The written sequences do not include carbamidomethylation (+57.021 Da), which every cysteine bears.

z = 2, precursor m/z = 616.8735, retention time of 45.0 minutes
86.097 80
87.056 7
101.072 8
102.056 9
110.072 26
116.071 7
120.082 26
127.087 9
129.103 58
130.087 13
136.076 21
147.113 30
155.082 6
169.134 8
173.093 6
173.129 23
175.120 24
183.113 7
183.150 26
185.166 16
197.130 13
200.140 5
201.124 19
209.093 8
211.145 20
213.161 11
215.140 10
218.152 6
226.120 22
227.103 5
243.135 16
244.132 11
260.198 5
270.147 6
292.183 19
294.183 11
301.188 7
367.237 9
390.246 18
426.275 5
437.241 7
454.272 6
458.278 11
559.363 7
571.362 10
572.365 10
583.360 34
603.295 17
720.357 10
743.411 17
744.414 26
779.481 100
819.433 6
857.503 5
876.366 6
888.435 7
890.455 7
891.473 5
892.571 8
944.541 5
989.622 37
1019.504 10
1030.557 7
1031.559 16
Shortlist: {"DKPLPVPPTLR": "99%"}
Formula: C57H97N15O15 | Calculated mass: 1231.7289 Da | Error: +2.9 ppm | Share of listed intensity explained: 39% | Bonds covered: 6 of 10 | Species: Homo sapiens | Measured neutral mass: 1231.732 Da | Order taken from the database: P5-V6, P7-L10
Ions assigned: 86.097 L/I immonium, 175.120 y1, 226.120 b2-H2O, 227.103 b2-NH3, 244.132 b2, 292.183 y5 2+, 294.183 PVP internal, 390.246 y7 2+, 426.275 a4, 437.241 b4-NH3, 454.272 b4, 559.363 y10 2+, 583.360 y5, 779.481 y7, 892.571 y8, 989.622 y9

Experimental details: organism=Homo sapiens. Sample details: strain: HEK293T; material: cells; genotype: overexpression of Flag-tagged human RIPK1; treatment: anti-Flag pull-down of Flag-RIPK1; extract: anti-Flag immunoprecipitate, in-gel tryptic digest. Peptides were produced with trypsin as the protease. Fragment spectra were generated by HCD and measured on Orbitrap Fusion.